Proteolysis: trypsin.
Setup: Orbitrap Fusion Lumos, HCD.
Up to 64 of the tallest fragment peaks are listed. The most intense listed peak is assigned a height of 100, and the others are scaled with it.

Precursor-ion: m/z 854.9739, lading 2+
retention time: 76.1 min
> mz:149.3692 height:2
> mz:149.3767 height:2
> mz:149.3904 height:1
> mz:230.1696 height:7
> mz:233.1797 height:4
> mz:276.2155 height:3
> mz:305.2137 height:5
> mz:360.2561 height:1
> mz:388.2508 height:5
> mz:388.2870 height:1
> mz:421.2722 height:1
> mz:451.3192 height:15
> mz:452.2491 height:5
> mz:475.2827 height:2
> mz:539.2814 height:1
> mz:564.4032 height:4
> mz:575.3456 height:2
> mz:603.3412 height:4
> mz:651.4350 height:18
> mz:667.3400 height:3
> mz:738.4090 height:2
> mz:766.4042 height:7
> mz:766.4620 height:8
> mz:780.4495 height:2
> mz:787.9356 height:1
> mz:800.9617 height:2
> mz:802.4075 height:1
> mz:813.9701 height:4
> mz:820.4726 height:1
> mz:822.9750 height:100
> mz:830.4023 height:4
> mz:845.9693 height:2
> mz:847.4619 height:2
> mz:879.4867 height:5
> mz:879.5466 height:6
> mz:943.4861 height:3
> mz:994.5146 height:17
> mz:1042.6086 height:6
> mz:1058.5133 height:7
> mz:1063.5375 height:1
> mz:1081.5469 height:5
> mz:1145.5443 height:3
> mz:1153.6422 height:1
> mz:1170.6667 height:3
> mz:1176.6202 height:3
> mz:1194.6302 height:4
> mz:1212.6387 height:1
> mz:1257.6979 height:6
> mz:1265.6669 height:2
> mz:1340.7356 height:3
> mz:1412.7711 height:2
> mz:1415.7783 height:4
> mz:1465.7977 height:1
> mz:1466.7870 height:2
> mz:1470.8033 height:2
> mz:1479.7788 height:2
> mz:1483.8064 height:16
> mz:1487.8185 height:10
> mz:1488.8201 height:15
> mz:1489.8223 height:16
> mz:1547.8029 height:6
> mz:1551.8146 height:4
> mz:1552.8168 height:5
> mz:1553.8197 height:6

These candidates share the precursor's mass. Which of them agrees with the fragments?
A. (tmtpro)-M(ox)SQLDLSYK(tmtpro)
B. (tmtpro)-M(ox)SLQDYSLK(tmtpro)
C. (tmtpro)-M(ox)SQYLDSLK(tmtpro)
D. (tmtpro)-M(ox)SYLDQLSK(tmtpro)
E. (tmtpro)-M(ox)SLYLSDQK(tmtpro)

The answer is C.

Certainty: firm
Ion assignments: 451.3192 y1, 564.4032 y2, 651.4350 y3, 766.4620 y4, 879.5466 y5, 1042.6086 y6, 1170.6667 y7, 1257.6979 y8, 452.2491 b1, 539.2814 b2, 667.3400 b3, 830.4023 b4, 943.4861 b5, 1058.5133 b6, 1145.5443 b7, 1153.6422 y7-NH3, 475.2827 b2-CH4SO, 603.3412 b3-CH4SO, 766.4042 b4-CH4SO, 879.4867 b5-CH4SO, 994.5146 b6-CH4SO, 1081.5469 b7-CH4SO, 1194.6302 b8-CH4SO, 802.4075 a4, 822.9750 precursor-CH4SO^2+, 845.9693 precursor-H2O^2+, 305.2137 whole tag